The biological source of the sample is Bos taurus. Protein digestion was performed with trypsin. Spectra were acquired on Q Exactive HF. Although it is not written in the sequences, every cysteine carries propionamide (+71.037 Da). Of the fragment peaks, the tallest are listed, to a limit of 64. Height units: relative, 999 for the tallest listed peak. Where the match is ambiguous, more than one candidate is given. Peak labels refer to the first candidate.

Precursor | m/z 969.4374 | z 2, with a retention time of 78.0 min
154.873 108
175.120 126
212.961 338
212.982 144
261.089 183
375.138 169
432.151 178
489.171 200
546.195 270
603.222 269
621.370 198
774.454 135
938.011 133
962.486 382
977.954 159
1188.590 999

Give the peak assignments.
175.12: y1, 621.37: y5, 962.49: y8, 1188.59: y10, 261.09: b2, 375.14: b4, 432.15: b5, 489.17: b6, 546.20: b7, 603.22: b8

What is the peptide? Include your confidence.
[Acetyl]-AM[Oxidation]GGGGGGFPEPEDSVLFR - 99%

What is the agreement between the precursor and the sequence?
The error is -1.2 ppm relative to the theoretical m/z of 969.4385.

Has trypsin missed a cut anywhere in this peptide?
Zero.